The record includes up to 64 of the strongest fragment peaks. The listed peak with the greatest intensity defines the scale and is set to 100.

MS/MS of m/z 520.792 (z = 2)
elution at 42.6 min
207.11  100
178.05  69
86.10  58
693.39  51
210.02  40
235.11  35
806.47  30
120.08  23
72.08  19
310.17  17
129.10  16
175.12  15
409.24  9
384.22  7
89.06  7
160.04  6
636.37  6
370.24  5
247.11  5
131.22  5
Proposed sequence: SFLGGGIVYK
ID confidence: 99%
Chemical formula: C50H77N11O13; Bonds covered: 5 of 9; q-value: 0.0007; Source protein: ATPase (RAM_06020, A0A9R0NS93); Organism: Amycolatopsis mediterranei; Measured neutral mass: 1039.569 Da; Residues the ladder does not order: S1-F2, G5-I7, Y9-K10
Interpreted peaks:
ion	m/z
a2	207.11
Imm-L/I	86.10
y7	693.39
b2	235.11
y8	806.47
Imm-F	120.08
Imm-V	72.08
y2	310.17
y1-18	129.10
y3	409.24
y6	636.37

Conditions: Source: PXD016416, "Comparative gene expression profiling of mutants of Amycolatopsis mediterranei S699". Species: Amycolatopsis mediterranei S699. Cleavage enzyme: trypsin. The peptides were measured on Q Exactive.